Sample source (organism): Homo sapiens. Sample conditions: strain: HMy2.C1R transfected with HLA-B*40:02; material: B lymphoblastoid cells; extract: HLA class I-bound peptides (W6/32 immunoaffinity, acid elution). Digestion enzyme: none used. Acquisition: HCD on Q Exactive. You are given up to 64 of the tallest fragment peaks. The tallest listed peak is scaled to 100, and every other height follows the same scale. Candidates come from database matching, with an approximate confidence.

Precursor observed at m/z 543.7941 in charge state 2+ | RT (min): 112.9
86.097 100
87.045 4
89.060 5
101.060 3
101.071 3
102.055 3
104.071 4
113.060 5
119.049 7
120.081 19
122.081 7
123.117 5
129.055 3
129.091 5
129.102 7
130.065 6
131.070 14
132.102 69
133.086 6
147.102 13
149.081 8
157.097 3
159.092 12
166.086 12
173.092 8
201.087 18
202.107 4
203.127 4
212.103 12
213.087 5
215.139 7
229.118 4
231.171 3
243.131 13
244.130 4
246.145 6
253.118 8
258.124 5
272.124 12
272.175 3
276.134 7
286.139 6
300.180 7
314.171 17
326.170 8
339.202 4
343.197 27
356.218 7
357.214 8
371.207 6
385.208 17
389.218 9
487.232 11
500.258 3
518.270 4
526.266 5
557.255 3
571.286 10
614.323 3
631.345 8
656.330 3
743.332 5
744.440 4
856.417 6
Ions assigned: 132.102 [y(1) +L] | 231.171 [y(2) +V] | 201.087 [b(2) +AE] | 314.171 [b(3) +L] | 385.208 [b(4) +A] | 571.286 [b(5) +W] | 856.417 [b(8) +IDG] | 173.092 [a(2)] | 357.214 [a(4)] | 129.102 [internal GV-CO] | 157.097 [internal GV] | 229.118 [internal ID] | 258.124 [internal AW] | 272.124 [internal DGV] | 286.139 [internal IDG] | 371.207 [internal LAW] | 86.097 [imm. L/I] | 102.055 [imm. E] | 159.092 [imm. W]
Proposed peptide: AELAWIDGVL, probability 99%
Modifications: none; Formula: C51H79N11O15; Explained intensity: 50%; Protein: Cleavage and polyadenylation specificity factor subunit 2 (CPSF2, Q9P2I0); Residues: 626-635; Organism: Homo sapiens; Neutral mass: 1085.574 Da; Order not fixed by the main ion series: A1-E2, I6-G8